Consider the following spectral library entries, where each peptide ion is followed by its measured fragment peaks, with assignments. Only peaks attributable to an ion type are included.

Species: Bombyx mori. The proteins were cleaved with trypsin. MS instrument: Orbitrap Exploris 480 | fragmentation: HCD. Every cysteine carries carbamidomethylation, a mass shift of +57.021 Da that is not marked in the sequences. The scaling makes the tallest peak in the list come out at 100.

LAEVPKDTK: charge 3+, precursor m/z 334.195
129.103 33 y_1-H2O+
130.087 10 y_1-NH3+
147.113 21 y_1+
157.134 20 a_2+
173.093 42 y_3-H2O++
185.129 11 b_2+
201.088 100 internal-AE
201.123 28 internal-EV-CO
211.109 3 internal-EV-H2O
226.156 21 internal-PK
229.118 3 internal-EV
230.150 7 y_2-H2O+
244.129 2 internal-KD
248.161 54 y_2+
285.668 4 y_5-H2O++
294.672 16 y_5++
300.156 5 internal-AEV
314.174 2 b_3+
325.223 2 internal-VPK
341.183 41 internal-PKD
344.207 9 y_6++
345.177 2 y_3-H2O+
363.188 17 y_3+
399.723 4 y_7-H2O++
408.726 3 y_7++
440.252 8 internal-VPKD
442.232 5 internal-PKDT
444.246 9 y_8++
473.272 3 y_4-H2O+
491.285 9 y_4+
570.325 14 y_5-H2O+
588.337 100 y_5+
669.388 3 y_6-H2O+
687.406 25 y_6+
798.433 2 y_7-H2O+
799.442 2 y_7-H2O+ isotope
816.446 2 y_7+
ID confidence: secure, 99%

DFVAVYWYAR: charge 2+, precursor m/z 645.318
136.076 29 Y immonium
143.118 8 internal-VA-CO
159.092 10 W immonium
171.113 14 internal-VA
175.119 25 y_1+
219.150 12 internal-FV-CO
235.108 100 a_2+
246.156 6 y_2+
247.144 12 internal-FV
263.103 73 b_2+
318.183 8 internal-FVA
322.154 4 internal-YW-CO
350.150 9 internal-YW
362.172 47 b_3+
392.192 6 y_3-NH3+
409.221 9 y_3+
433.208 18 b_4+
595.300 25 y_4+
758.363 56 y_5+
857.433 40 y_6+
928.470 81 y_7+
1027.538 24 y_8+
ID confidence: secure, 99%

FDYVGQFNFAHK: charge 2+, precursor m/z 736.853
186.088 7 internal-GQ
209.105 10 internal-AH
235.109 27 a_2+
235.145 36 internal-YV-CO
251.104 13 internal-DY-CO
263.104 79 b_2+
263.139 9 internal-YV
266.162 17 y_2-H2O+
279.098 11 internal-DY
284.173 39 y_2+
333.158 3 internal-GQF
355.210 18 y_3+
378.167 3 internal-DYV
398.172 5 a_3+
426.166 46 b_3+
474.740 4 y_8++
502.281 10 y_4+
524.271 3 y_9++
616.322 14 y_5+
746.369 3 y_6-NH3+
763.390 23 y_6+
874.426 9 y_7-NH3+
891.450 7 y_7+
931.453 17 y_8-NH3+
948.471 100 y_8+
1047.541 26 y_9+
1325.627 6 y_11+
ID confidence: secure, 99%

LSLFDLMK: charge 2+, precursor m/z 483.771
104.053 6 M immonium
120.081 17 F immonium
129.103 14 y_1-H2O+
130.087 10 y_1-NH3+
147.113 32 y_1+
173.129 99 a_2+
183.113 8 b_2-H2O+
201.124 65 b_2+
217.138 4 internal-LM-CO
229.119 7 internal-DL
233.165 11 internal-LF-CO
245.132 4 internal-LM
260.144 6 y_2-H2O+
261.160 7 internal-LF
263.103 14 internal-FD
278.154 47 y_2+
296.197 7 b_3-H2O+
330.179 2 internal-SLF-H2O
348.193 7 internal-SLF
360.159 4 internal-DLM
376.188 70 internal-LFD
391.238 33 y_3+
461.277 10 b_4+
463.220 30 internal-SLFD
506.266 37 y_4+
548.312 11 a_5+
558.295 9 b_5-H2O+
576.306 16 b_5+
653.335 68 y_5+
766.419 60 y_6+
835.443 6 y_7-H2O+
853.451 100 y_7+
ID confidence: secure, 99%